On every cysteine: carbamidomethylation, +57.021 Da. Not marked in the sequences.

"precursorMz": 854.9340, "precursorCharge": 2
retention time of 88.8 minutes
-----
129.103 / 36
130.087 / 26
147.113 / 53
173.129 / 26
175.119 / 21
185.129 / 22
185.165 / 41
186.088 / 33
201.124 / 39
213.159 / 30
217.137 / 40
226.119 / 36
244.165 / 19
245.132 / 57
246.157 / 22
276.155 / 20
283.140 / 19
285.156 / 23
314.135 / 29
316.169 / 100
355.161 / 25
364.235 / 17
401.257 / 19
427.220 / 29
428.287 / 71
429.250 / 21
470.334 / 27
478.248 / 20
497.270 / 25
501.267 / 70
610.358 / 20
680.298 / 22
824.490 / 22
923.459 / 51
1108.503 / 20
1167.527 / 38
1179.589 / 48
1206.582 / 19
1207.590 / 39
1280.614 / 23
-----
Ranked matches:
* MLALIDEPSTGEHAPK	0.90
Modified residues: none
Elemental formula: C74H121N19O25S
Precursor error: +1.9 ppm
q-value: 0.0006
Protein match: Transcriptional activator plp-1 (plp-1, Q94230)
Residues: 72-87
Organism: Caenorhabditis elegans
Observed mass: 1707.853 Da
What each peak is: b(3) 316.169 | b(2) 245.132 | y(1) 147.113 | y(9) 923.459 | a(2) 217.137 | y(11) 1167.527 | y(1)-H2O 129.103 | int. EPS 314.135 | y(1)-NH3 130.087 | y(12) 1280.614 | b(4) 429.250 | a(4) 401.257 | y(2) 244.165

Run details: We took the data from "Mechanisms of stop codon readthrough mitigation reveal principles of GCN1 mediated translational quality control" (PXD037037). The study's record names Caenorhabditis elegans and Homo sapiens. Enzymatic digestion was performed using trypsin. Spectra from Q Exactive HF, fragmentation method HCD.